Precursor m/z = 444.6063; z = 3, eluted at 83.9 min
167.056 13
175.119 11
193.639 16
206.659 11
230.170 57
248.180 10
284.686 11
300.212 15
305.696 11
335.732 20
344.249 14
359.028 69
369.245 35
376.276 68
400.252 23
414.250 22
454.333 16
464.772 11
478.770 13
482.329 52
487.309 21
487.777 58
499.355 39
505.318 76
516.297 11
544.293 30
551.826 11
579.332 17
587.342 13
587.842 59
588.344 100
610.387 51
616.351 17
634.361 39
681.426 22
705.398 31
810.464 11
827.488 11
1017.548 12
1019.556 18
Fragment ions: 376.276 -> y1 +K(+229.16), 505.318 -> y2 +E, 634.361 -> y3 +E, 705.398 -> y4 +A, 193.639 -> b1 2+ +(+229.16)-R, 499.355 -> b2 +L, 827.488 -> b5 +QAE, 414.250 -> b5 2+, 478.770 -> b6 2+ +E, 487.309 -> y2-H2O, 616.351 -> y3-H2O, 464.772 -> y6-H2O 2+, 482.329 -> b2-NH3, 610.387 -> b3-NH3, 305.696 -> b3-NH3 2+, 681.426 -> b4-NH3, 810.464 -> b5-NH3, 230.170 -> tag ion
First choice: (+229.16)-RLQAEEK(+229.16)
Match confidence: 0.99
Mods: a TMT 6/10/11-plex tag on the N-terminus and a TMT 6/10/11-plex tag on K7
Formula: C52[13C]8H104N14[15N]2O17
Calculated mass: 1330.7974 Da
Bonds covered: 6 of 6
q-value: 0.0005
Species: Homo sapiens
Measured neutral mass: 1330.797 Da
Residues whose order the peaks leave open: none

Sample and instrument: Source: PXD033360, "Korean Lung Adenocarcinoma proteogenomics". Species of origin: Homo sapiens. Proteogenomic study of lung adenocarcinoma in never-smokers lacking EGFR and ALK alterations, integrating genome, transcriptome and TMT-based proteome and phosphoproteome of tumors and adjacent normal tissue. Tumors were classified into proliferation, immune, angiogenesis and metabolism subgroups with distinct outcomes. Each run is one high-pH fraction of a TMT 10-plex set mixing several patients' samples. Experimental condition: material: lung tissue; clinical group: never-smoker lung adenocarcinoma without EGFR or ALK alteration; extract: tryptic peptides, high-pH reversed-phase fraction, global proteome; fraction: 15. The digesting enzyme was trypsin. Tandem mass spectra were obtained on Q Exactive by means of HCD fragmentation.